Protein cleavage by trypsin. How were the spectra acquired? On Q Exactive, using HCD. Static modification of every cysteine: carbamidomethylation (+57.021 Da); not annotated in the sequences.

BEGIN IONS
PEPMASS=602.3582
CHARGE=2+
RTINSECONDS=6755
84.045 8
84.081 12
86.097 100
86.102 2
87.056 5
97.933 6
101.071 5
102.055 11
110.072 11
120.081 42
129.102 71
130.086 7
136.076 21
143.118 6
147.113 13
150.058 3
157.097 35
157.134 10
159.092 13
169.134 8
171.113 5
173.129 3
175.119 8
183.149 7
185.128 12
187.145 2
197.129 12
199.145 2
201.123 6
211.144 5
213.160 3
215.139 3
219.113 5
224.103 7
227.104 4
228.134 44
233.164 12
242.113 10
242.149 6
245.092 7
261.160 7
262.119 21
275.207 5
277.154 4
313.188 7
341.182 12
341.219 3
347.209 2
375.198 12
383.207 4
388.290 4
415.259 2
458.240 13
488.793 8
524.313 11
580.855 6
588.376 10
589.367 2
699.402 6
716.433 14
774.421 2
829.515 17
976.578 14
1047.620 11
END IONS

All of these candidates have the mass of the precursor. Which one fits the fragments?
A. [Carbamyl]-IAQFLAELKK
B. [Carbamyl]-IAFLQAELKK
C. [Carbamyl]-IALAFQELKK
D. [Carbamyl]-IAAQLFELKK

Candidate B: [Carbamyl]-IAFLQAELKK.

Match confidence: 0.85
Matched peaks: y1 at 147.113, y2 at 275.207, y3 at 388.290, y5 at 588.376, y6 at 716.433, y7 at 829.515, y7++ at 415.259, y8 at 976.578, y8++ at 488.793, y9 at 1047.620, y9++ at 524.313, b1 at 157.097, b2 at 228.134, b3 at 375.198, y1-NH3 at 130.086, y6-NH3 at 699.402, a1 at 129.102, a3 at 347.209, int(AF) at 219.113, int(FL-CO) at 233.164, int(LQ) at 242.149, int(FL) at 261.160, int(LQA) at 313.188, immonium E-H2O at 84.045, immonium K-NH3 at 84.081, immonium L/I at 86.097, immonium Q at 101.071, immonium E at 102.055, immonium F at 120.081